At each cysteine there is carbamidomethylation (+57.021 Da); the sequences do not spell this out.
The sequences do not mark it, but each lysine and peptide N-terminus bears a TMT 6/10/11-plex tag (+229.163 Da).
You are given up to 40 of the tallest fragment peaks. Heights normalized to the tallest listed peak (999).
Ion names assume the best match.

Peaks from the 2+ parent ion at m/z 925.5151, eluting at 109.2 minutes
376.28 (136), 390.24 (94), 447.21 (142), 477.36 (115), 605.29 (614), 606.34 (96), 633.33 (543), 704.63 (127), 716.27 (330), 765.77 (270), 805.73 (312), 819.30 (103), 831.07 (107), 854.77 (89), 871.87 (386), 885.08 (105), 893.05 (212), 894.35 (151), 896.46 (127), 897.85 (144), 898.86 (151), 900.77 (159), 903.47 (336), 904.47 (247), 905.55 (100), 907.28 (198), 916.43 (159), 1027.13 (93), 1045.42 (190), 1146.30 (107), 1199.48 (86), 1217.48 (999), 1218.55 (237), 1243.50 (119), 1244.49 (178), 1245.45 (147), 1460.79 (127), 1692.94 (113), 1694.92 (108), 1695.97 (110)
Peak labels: 376.28 y1; 390.24 b1; 447.21 b2; 477.36 y2; 605.29 y3 or a3; 633.33 b3; 704.63 y4; 805.73 y5; 916.43 precursor-H2O²⁺; 1045.42 b7; 1217.48 y9; 1218.55 y9 13C; 1460.79 y11
Peptide: CGWPTTITVQTK
Estimated confidence: very high, 99%
Mass error: -0.9 ppm
Matched intensity: 46%
Bond coverage: 7 of 11
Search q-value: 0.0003
Observed mass: 1849.016 Da
Stretches of unproven order: P4-I7, V9-Q10

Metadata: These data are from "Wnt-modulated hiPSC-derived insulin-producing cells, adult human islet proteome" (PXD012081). The biological source of the sample is Homo sapiens. Recorded for this sample: run type: fraction series; material: hiPSC-derived pancreatic endocrine cells and adult pancreatic islets (mixed in TMT pool); extract: basic pH reversed-phase peptide fraction. enzyme=trypsin. Instrument used: Orbitrap Fusion. Fragmentation used: CID. MS2 resolution: low (0.5 m/z tolerance).